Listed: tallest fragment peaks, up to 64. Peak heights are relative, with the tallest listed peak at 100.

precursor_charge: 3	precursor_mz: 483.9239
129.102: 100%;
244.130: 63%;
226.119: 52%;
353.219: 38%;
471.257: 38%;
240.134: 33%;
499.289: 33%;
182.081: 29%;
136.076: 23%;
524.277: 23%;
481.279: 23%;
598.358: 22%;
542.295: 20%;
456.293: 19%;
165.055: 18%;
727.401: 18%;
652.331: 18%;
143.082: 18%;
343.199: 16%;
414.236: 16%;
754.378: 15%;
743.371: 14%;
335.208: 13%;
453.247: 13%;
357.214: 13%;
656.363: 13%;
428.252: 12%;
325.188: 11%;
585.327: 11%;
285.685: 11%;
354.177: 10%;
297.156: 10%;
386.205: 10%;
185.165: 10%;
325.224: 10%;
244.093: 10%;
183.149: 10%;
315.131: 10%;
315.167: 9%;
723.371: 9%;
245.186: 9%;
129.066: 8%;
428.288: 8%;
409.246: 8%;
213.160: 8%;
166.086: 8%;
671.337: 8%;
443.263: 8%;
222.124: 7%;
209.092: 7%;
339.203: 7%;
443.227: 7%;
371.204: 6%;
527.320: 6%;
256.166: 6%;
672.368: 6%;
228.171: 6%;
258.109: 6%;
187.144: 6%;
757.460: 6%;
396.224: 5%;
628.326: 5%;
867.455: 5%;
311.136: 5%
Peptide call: AADKLVEAGADKVY (prob. 0.99)
Mods: none; Elemental formula: C64H104N16O22; Monoisotopic mass: 1448.7511 Da; Share of listed intensity explained: 32%; Backbone bonds with an ion: 10 of 13; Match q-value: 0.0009; Source protein: ribose-phosphate diphosphokinase (prps-1, Q6AHR3); Protein's organism: Caenorhabditis elegans; Observed mass: 1448.750 Da; Peptide ends: one end was not made by the enzyme; Order not fixed by the main ion series: G9-A10, K12-V13
Fragment ions: {"182.081": "y1", "409.246": "y3", "524.277": "y4", "652.331": "y6", "723.371": "y7", "143.082": "b2", "258.109": "b3", "386.205": "b4", "499.289": "b5", "598.358": "b6", "727.401": "b7", "481.279": "b5-H2O", "244.093": "GAD internal", "315.131": "AGAD internal", "315.167": "ADK internal", "343.199": "DKV internal", "357.214": "DKL internal", "414.236": "ADKV internal", "428.252": "ADKL internal", "136.076": "imm(Y)"}

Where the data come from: The sample comes from Caenorhabditis elegans. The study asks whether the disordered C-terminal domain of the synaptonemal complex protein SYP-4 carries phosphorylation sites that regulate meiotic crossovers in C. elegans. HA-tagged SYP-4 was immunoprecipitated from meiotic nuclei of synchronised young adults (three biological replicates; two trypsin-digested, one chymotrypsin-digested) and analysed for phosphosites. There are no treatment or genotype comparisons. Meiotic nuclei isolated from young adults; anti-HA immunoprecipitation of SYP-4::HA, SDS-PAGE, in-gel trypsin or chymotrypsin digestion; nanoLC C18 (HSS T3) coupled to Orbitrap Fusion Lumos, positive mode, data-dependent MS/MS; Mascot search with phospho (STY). Recorded for this sample: strain: syp-4::ha(ie29); gfp::cosa-1(meIs8); genotype: HA-tagged SYP-4, GFP-tagged COSA-1; material: meiotic nuclei from germline; time: young adult (48 hours after L1); medium: peptone-enriched nematode growth medium with E. coli OP50; treatment: bait: anti-HA antibody (SYP-4::HA); extract: anti-HA immunoprecipitation, in-gel digestion. The digest was prepared with chymotrypsin.